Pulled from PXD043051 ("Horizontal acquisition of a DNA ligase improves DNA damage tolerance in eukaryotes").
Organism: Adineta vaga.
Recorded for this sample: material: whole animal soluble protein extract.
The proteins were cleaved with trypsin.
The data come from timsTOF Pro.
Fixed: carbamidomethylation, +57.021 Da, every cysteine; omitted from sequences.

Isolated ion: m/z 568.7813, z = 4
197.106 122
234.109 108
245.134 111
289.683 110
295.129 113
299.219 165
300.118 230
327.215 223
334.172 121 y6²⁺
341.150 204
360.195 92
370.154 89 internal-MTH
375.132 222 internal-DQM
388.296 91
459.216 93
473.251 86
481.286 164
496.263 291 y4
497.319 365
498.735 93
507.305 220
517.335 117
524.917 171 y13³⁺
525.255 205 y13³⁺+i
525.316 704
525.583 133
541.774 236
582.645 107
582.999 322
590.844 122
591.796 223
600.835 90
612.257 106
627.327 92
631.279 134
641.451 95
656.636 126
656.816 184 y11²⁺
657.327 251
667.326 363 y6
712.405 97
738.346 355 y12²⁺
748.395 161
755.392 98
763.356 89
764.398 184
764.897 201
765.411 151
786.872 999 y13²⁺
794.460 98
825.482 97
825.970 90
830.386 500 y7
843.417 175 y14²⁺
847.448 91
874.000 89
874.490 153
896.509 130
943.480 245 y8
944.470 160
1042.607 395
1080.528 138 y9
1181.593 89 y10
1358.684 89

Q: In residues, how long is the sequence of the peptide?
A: Residue count: 19.

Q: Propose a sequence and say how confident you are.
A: VLDQMLPYMTHLYGNPHSR, secure, 99%

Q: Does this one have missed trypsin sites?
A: No missed sites.